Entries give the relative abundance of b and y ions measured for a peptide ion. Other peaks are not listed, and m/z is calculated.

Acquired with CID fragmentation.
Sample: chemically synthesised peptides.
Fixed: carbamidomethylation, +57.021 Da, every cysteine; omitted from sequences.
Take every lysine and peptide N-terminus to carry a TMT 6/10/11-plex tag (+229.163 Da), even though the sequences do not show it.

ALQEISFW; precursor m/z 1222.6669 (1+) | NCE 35
	414.2914, 11 (b2)
	542.3500, 27 (b3)
	671.3926, 99 (b4)
	784.4766, 100 (b5)
	871.5087, 85 (b6)
	1018.5771, 64 (b7)

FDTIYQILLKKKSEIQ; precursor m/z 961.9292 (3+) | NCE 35
	377.2386, 6 (b1)
	492.2656, 46 (b2)
	593.3132, 14 (b3)
	706.3973, 23 (b4)
	774.5081, 9 (y7++)
	831.0500, 17 (y8++)
	833.4930, 20 (y5)
	847.5183, 14 (b10++)
	869.4606, 17 (b5)
	887.5921, 11 (y9++)
	944.1342, 9 (y10++)
	997.5192, 23 (b6)
	1008.1634, 9 (y11++)
	1026.1472, 14 (b11++)
	1089.6951, 23 (y12++)
	1110.6033, 23 (b7)
	1146.2371, 9 (y13++)
	1190.7509, 20 (y6)
	1196.7610, 100 (y14++)
	1204.7761, 6 (b12++)
	1223.6874, 14 (b8)
	1254.2744, 40 (y15++)
	1312.8135, 6 (b14++)
	1336.7714, 9 (b9)
	1548.0088, 9 (y7)
	1661.0929, 6 (y8)
	1694.0293, 3 (b10)
	1774.1769, 3 (y9)

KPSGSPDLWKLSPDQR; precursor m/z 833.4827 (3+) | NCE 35
	301.6483, 2 (y5++)
	303.1775, 28 (y2)
	515.2573, 4 (y4)
	536.8193, 1 (y7++)
	564.3267, 6 (b7++)
	587.4281, 23 (b1)
	602.2892, 4 (y5)
	620.8687, 3 (b8++)
	629.8589, 2 (y8++)
	686.4009, 24 (y9++)
	713.9084, 2 (b9++)
	715.3734, 4 (y6)
	743.9144, 2 (y10++)
	771.5129, 2 (b3)
	792.4408, 4 (y11++)
	864.4675, 1 (y13++)
	892.5373, 11 (b10++)
	915.5664, 2 (b5)
	949.0793, 9 (b11++)
	956.5099, 21 (y15++)
	992.5954, 9 (b12++)
	1072.6312, 2 (y7)
	1098.6353, 100 (b14++)
	1127.6461, 19 (b7)
	1162.6646, 7 (b15++)
	1240.7301, 1 (b8)
	1258.7106, 1 (y8)
	1371.7946, 1 (y9)
	1426.8094, 1 (b9)
	1912.0126, 1 (y15)

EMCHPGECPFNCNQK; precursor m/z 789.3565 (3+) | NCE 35
	359.2128, 15 (b1)
	376.2757, 40 (y1)
	394.1750, 8 (b4++)
	442.7014, 1 (b5++)
	446.7290, 4 (y5++)
	471.2122, 8 (b6++)
	490.2533, 24 (b2)
	504.3343, 18 (y2)
	520.2632, 3 (y6++)
	535.7335, 39 (b7++)
	568.7896, 44 (y7++)
	615.7488, 86 (b8++)
	618.3773, 50 (y3)
	648.8049, 17 (y8++)
	650.2839, 67 (b3)
	664.2752, 11 (b9++)
	737.8094, 25 (b10++)
	741.8370, 7 (y10++)
	778.4079, 43 (y4)
	794.8309, 8 (b11++)
	858.8928, 7 (y12++)
	874.8462, 14 (b12++)
	884.3956, 3 (b5)
	892.4508, 53 (y5)
	931.8676, 21 (b13++)
	938.9081, 4 (y13++)
	941.4171, 4 (b6)
	995.8969, 10 (b14++)
	1004.4284, 10 (y14++)
	1039.5193, 12 (y6)
	1070.4597, 17 (b7)
	1136.5720, 100 (y7)
	1230.4904, 11 (b8)
	1296.6027, 17 (y8)
	1425.6453, 6 (y9)

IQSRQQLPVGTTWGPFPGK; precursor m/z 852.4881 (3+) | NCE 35
	265.6786, 2 (y3++)
	343.2543, 5 (b1)
	357.7266, 1 (b4++)
	376.2757, 12 (y1)
	387.7392, 2 (y5++)
	416.2499, 2 (y6++)
	421.7559, 2 (b5++)
	433.2972, 7 (y2)
	471.3128, 5 (b2)
	485.7852, 14 (b6++)
	509.2896, 3 (y7++)
	530.3500, 91 (y3)
	542.3273, 11 (b7++)
	558.3448, 2 (b3)
	559.8134, 2 (y8++)
	590.8536, 8 (b8++)
	640.3878, 16 (b9++)
	668.8986, 12 (b10++)
	677.4184, 11 (y4)
	688.3822, 1 (y11++)
	714.4460, 5 (b4)
	719.4224, 22 (b11++)
	736.9086, 17 (y12++)
	769.9462, 52 (b12++)
	774.4711, 61 (y5)
	793.4506, 3 (y13++)
	831.4926, 100 (y6)
	842.5046, 2 (b5)
	862.9859, 14 (b13++)
	891.4966, 83 (b14++)
	940.0230, 3 (b15++)
	970.5632, 6 (b6)
	999.5598, 26 (y16++)
	1013.5572, 40 (b16++)
	1017.5719, 25 (y7)
	1043.0758, 8 (y17++)
	1083.6472, 34 (b7)
	1090.5944, 4 (b18++)
	1107.1051, 14 (y18++)
	1118.6196, 8 (y8)
	1219.6672, 2 (y9)
	1276.6887, 6 (y10)
	1279.7684, 7 (b9)
	1336.7898, 1 (b10)
	1437.8375, 2 (b11)
	1472.8099, 6 (y12)
	1538.8853, 4 (b12)
	1724.9645, 3 (b13)
	1781.9860, 3 (b14)

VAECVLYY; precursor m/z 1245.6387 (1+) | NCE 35
	400.2757, 4 (b2)
	529.3184, 13 (b3)
	689.3490, 32 (b4)
	788.4174, 56 (b5)
	901.5015, 100 (b6)
	1064.5648, 91 (b7)

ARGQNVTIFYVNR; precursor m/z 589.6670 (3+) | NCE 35
	175.1190, 8 (y1)
	194.6188, 1 (y3++)
	229.1579, 5 (b2++)
	276.1505, 2 (y4++)
	289.1619, 5 (y2)
	301.2073, 8 (b1)
	321.6979, 2 (b4++)
	349.6847, 4 (y5++)
	378.7193, 29 (b5++)
	388.2303, 18 (y3)
	406.2267, 4 (y6++)
	428.2535, 24 (b6++)
	457.3084, 39 (b2)
	478.7774, 75 (b7++)
	506.2847, 5 (y8++)
	514.3299, 11 (b3)
	535.3194, 88 (b8++)
	551.2936, 42 (y4)
	563.3062, 20 (y9++)
	608.8536, 95 (b9++)
	627.3355, 5 (y10++)
	642.3885, 2 (b4)
	655.8462, 4 (y11++)
	690.3853, 100 (b10++)
	698.3621, 88 (y5)
	733.8968, 30 (y12++)
	739.9195, 46 (b11++)
	756.4314, 8 (b5)
	796.9410, 25 (b12++)
	811.4461, 35 (y6)
	855.4998, 6 (b6)
	912.4938, 52 (y7)
	956.5475, 5 (b7)
	1011.5622, 6 (y8)
	1069.6316, 7 (b8)
	1216.7000, 2 (b9)
	1253.6637, 1 (y10)
	1310.6852, 2 (y11)
	1379.7633, 1 (b10)

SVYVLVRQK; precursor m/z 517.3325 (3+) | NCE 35
	188.6415, 4 (y1++)
	317.2022, 12 (b1)
	330.7213, 4 (y3++)
	376.2757, 60 (y1)
	380.2556, 8 (y4++)
	416.2707, 16 (b2)
	436.7976, 8 (y5++)
	486.3318, 16 (y6++)
	504.3343, 80 (y2)
	523.8316, 36 (b7++)
	567.8635, 28 (y7++)
	579.3340, 44 (b3)
	587.8609, 28 (b8++)
	617.3976, 40 (y8++)
	660.4354, 60 (y3)
	678.4024, 100 (b4)
	791.4865, 64 (b5)
	890.5549, 16 (b6)

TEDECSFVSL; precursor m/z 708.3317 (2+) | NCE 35
	219.1339, 25 (y2)
	318.2024, 19 (y3)
	460.2605, 6 (b2)
	465.2708, 12 (y4)
	552.3028, 6 (y5)
	864.3607, 12 (b5)
	951.3927, 25 (b6)
	1098.4611, 100 (b7)
	1197.5295, 100 (b8)

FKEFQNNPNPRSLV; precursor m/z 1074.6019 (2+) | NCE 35
	448.7511, 1 (y8++)
	474.3035, 6 (y4)
	571.3562, 12 (y5)
	643.3360, 6 (y11++)
	683.8796, 19 (b7++)
	685.3992, 11 (y6)
	732.4060, 4 (b8++)
	734.4965, 17 (b2)
	782.4519, 35 (y7)
	789.4275, 18 (b9++)
	863.5391, 21 (b3)
	886.4863, 46 (y13++)
	896.4948, 12 (y8)
	916.0044, 22 (b11++)
	959.5204, 12 (b12++)
	1010.5378, 100 (y9)
	1016.0624, 28 (b13++)
	1138.6661, 11 (b5)
	1252.7090, 10 (b6)
	1285.6648, 19 (y11)
	1366.7520, 33 (b7)
	1414.7074, 11 (y12)
	1463.8047, 4 (b8)
	1577.8477, 22 (b9)
	1771.9652, 3 (y13)

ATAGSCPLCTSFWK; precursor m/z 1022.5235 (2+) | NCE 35
	301.2073, 8 (b1)
	376.2757, 23 (y1)
	402.2550, 15 (b2)
	473.2921, 17 (b3)
	530.3136, 17 (b4)
	562.3550, 33 (y2)
	617.3456, 20 (b5)
	634.3390, 7 (y8++)
	709.4235, 18 (y3)
	714.3543, 3 (y9++)
	777.3763, 48 (b6)
	796.4555, 28 (y4)
	872.4234, 2 (y13++)
	874.4290, 4 (b7)
	897.5032, 29 (y5)
	987.5131, 24 (b8)
	1057.5338, 29 (y6)
	1147.5437, 14 (b9)
	1170.6179, 6 (y7)
	1248.5914, 11 (b10)
	1267.6707, 100 (y8)
	1335.6234, 9 (b11)
	1427.7013, 22 (y9)
	1482.6919, 12 (b12)
	1514.7333, 10 (y10)
	1571.7548, 29 (y11)
	1642.7919, 15 (y12)
	1668.7711, 12 (b13)
	1743.8396, 15 (y13)

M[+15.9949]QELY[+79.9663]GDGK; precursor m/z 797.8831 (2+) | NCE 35
	376.2757, 6 (y1)
	377.2056, 6 (b1)
	433.2972, 100 (y2)
	505.2642, 6 (b2)
	548.3242, 2 (y3)
	605.3456, 8 (y4)
	634.3068, 9 (b3)
	747.3909, 6 (b4)
	848.3752, 5 (y5)
	961.4594, 13 (y6)
	990.4205, 5 (b5)
	1047.4420, 2 (b6)
	1090.5020, 1 (y7)
	1162.4689, 62 (b7)
	1219.4904, 2 (b8)